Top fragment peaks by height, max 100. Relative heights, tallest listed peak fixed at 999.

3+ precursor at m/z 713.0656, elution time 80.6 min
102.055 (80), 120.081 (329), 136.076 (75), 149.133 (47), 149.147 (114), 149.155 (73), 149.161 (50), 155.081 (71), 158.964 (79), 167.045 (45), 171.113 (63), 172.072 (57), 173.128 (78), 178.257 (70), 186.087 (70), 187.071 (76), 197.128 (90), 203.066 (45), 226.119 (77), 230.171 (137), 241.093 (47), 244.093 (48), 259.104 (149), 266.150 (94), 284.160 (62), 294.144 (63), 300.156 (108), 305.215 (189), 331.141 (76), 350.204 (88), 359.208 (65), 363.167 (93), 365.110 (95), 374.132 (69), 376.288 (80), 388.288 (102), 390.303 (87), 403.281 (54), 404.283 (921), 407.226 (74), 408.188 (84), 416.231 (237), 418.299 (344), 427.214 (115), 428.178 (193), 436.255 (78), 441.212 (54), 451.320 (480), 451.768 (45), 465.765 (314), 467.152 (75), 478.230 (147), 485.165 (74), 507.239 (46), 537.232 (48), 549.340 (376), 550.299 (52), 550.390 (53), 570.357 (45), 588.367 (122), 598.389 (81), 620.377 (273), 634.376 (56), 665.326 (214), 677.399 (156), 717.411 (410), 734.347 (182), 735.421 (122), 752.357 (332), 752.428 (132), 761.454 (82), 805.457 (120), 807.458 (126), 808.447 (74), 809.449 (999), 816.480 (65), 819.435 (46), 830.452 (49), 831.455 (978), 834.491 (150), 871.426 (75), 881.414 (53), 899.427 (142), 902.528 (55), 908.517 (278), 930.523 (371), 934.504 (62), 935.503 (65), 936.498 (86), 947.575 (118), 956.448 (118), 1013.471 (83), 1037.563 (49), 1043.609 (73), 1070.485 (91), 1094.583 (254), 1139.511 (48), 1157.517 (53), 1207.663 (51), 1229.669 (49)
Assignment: [TMTpro]-VPSENVLGEVGD[Dehydrated]GFK[TMTpro] (highly likely, 85%)
Monoisotopic mass: 2136.1712 Da
Mass error: +1.8 ppm
Matched intensity: 46%
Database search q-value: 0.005
Protein's organism: Mus musculus
Measured neutral mass: 2136.175 Da
Labelled peaks: 451.320 y1 | 598.389 y2 | 752.428 y4 | 809.449 y5 | 908.517 y6 | 1037.563 y7 | 1094.583 y8 | 1207.663 y9 | 404.283 b1 | 588.367 b3 | 717.411 b4 | 831.455 b5 | 930.523 b6 | 1043.609 b7 | 1229.669 b9 | 570.357 b3-18 | 376.288 a1 | 902.528 a6 | 171.113 internal LG | 187.071 internal GE | 244.093 internal EN | 300.156 internal LGE | 428.178 internal PSEN | 102.055 imm. E | 120.081 imm. F | 305.215 intact tag

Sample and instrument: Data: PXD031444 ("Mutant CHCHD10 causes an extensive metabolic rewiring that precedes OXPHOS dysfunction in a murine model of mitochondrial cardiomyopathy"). The material is from Mus musculus. The proteins had been digested by trypsin. The measurements used Orbitrap Fusion Lumos as the mass spectrometer and HCD for fragmentation.